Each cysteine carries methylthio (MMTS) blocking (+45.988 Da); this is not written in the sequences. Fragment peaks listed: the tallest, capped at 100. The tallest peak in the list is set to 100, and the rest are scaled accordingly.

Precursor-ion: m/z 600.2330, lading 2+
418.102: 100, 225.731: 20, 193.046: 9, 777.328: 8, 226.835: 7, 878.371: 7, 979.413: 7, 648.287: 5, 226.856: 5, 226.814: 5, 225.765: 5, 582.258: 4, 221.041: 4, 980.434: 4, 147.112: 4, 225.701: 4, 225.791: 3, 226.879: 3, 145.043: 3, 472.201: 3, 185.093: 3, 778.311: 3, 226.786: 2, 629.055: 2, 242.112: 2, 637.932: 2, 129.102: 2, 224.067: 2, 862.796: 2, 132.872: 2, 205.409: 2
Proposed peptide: ACTTEEDQEK (0.99)
PTMs: only the fixed ones | Chemical formula: C45H74N12O22S2 | Calculated monoisotopic mass: 1198.4482 Da | Share of listed intensity explained: 20% | From protein: GMP synthase [glutamine-hydrolyzing] (GMPS, P49915) | Protein's organism: Homo sapiens | Neutral mass: 1198.451 Da | Order taken from the database: A1-C2, E6-E9
Peak assignments:
m/z 147.112: y1
m/z 648.287: y5
m/z 777.328: y6
m/z 878.371: y7
m/z 979.413: y8
m/z 221.041: b2
m/z 129.102: y1-18
m/z 193.046: a2

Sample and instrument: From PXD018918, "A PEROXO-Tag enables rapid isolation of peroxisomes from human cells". Origin (species): Homo sapiens. The sample: strain: HEK293T; material: peroxisome immunoprecipitate; extract: anti-HA immunoprecipitation (PEROXO-IP); pool: Control-PEROXO and HA-PEROXO cells combined, high pH fractionated. Digestion enzyme: trypsin. Instrument for these spectra: Q Exactive HF-X.